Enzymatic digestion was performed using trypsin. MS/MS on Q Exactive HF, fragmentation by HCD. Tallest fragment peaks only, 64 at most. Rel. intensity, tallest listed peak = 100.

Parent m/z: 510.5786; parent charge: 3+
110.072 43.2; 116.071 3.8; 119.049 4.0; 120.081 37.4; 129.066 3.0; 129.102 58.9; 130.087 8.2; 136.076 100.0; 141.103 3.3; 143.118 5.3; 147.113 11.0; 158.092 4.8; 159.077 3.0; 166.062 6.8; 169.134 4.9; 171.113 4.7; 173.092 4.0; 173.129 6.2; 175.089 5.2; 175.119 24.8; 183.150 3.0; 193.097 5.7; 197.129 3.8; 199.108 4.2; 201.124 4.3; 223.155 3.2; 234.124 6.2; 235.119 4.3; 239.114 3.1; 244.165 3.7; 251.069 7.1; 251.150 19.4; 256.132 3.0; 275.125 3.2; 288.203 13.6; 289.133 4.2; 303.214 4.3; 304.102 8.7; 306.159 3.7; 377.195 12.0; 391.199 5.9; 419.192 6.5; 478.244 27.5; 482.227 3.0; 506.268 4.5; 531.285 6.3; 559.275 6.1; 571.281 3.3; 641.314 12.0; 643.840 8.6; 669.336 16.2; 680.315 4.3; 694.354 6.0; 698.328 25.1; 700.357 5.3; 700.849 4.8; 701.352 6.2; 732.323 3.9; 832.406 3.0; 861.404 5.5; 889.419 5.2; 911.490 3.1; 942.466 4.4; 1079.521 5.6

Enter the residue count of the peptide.
Residues: 13.

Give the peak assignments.
175.119: y(1)+
306.159: y(2)+
377.195: y(3)+
478.244: y(4)+
641.314: y(5)+
698.328: y(6)+
251.150: b(2)+
506.268: b(5)+
669.336: b(6)+
832.406: b(7)+
889.419: b(8)+
158.092: y(1)-NH3+
289.133: y(2)-NH3+
680.315: y(6)-H2O+
223.155: a(2)+
159.077: internal TG
171.113: internal PT-CO
173.092: internal TA
199.108: internal PT
235.119: internal HP
256.132: internal PTG
419.192: internal PTGY
110.072: imm. H
136.076: imm. Y

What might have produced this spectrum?
IHPTGYYGYTAMR
Est. probability: 99%

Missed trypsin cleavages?
The peptide contains none.

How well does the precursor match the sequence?
Since the calculated m/z is 510.5784, the error works out to +0.4 ppm.